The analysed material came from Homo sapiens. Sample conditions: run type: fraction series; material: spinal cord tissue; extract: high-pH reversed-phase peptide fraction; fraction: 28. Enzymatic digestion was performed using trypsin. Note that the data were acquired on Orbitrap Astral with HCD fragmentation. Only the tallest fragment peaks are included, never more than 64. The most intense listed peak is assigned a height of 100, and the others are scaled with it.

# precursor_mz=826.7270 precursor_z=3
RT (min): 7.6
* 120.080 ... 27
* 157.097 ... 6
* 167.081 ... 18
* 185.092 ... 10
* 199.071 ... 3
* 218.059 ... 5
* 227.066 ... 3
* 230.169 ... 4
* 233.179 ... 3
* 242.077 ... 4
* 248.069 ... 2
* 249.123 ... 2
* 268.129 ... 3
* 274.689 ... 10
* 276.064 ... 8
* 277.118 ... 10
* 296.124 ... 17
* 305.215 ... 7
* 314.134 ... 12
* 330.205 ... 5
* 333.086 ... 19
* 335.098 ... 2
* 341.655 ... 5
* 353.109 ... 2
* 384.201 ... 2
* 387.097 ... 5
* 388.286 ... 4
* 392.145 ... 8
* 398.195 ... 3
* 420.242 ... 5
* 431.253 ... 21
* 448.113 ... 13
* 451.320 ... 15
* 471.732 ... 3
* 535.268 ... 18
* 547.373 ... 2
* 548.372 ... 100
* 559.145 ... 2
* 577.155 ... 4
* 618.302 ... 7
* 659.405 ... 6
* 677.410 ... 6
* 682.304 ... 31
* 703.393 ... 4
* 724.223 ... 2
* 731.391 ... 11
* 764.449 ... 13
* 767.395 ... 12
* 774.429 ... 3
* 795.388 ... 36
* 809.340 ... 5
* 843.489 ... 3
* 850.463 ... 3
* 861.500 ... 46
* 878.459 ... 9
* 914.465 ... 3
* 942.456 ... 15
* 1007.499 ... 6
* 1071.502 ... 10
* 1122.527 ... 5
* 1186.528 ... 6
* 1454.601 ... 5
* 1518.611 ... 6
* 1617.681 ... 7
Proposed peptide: [+304.2071]-DDM[+15.9949]IFEDC[+57.0215]GDVPSEPK[+304.2071]
Confidence: high, 99%
Modified residues: a TMTpro tag on the N-terminus, oxidation on M3, carbamidomethylation on C8 and a TMTpro tag on K16
Molecular formula: C93[13C]14H166N20[15N]4O38S2
Calculated mass: 2477.1587 Da
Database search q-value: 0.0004
Source protein: Sodium/potassium-transporting ATPase subunit beta-1 (ATP1B1, P05026)
Protein's organism: Homo sapiens
Order not shown by the fragments: C8-D10
Marked peaks: y2 548.372 | y5 861.500 | b4 795.388 | b3 682.304 | immonium F 120.080 | y5(2+) 431.253 | internal DC[+57.0215]G 333.086 | b2 535.268 | internal PS-H2O 167.081 | internal PSE-H2O 296.124 | b5 942.456 | y1 451.320 | y4 764.449 | internal DC[+57.0215]GD 448.113 | internal PSE 314.134 | a4 767.395 | b4-CH4SO 731.391 | y2(2+) 274.689 | b6 1071.502 | internal PS 185.092 | internal FE 277.118 | b5-CH4SO 878.459 | internal FED 392.145 | internal DC[+57.0215] 276.064 | whole tag 305.215 | b11 1617.681 | b3-CH4SO 618.302 | y3-H2O 659.405 | b7 1186.528 | internal PS-CO 157.097 | y3 677.410 | b10 1518.611 | b6-CH4SO 1007.499 | b10-CH4SO 1454.601 | b7-CH4SO 1122.527 | b1 420.242 | y3-H2O(2+) 330.205 | internal C[+57.0215]G 218.059 | y5-H2O 843.489 | a5 914.465 | internal FE-CO 249.123 | internal DC[+57.0215]-CO 248.069